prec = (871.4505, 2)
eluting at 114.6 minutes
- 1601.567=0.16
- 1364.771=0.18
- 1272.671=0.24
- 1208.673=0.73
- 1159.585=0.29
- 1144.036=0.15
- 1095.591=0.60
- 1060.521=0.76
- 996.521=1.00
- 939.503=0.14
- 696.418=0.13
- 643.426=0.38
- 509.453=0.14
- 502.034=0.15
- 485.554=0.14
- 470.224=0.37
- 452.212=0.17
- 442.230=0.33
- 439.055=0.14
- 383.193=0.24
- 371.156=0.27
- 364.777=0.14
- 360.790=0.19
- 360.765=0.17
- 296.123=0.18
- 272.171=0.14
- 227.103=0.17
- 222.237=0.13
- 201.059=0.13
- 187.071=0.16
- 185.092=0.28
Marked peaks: 996.521 -> y(11)-CH4SO, 1060.521 -> y(11), 1208.673 -> y(13)-CH4SO, 1095.591 -> y(12)-CH4SO, 470.224 -> b(5), 442.230 -> a(5), 1159.585 -> y(12), 185.092 -> b(2), 371.156 -> b(4), 1272.671 -> y(13), 383.193 -> internal-PEGV, 296.123 -> b(3)-H2O, 1364.771 -> y(15)-CH4SO, 452.212 -> b(5)-H2O, 939.503 -> b(10)
Sequence: SPEGVLVGTVM(+15.99)QGGPAAR [0.90]
Elemental formula: C73H124N22O25S | Share of listed intensity explained: 69% | Bonds covered: 6 of 17 | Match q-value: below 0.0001 | Residues whose order the peaks leave open: S1-P2, E3-G4, G8-V10, M11-R18

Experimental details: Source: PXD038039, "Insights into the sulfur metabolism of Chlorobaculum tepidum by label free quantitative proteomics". Sampled organism(s): Chlorobaculum tepidum TLS. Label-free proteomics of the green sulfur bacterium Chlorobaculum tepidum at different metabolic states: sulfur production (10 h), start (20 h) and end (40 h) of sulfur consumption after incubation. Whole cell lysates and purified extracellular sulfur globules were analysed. Recorded for this sample: material: whole cell lysate; time: 40 hours post incubation. Enzymatic digestion was performed using trypsin. For these spectra the fragmentation method was HCD.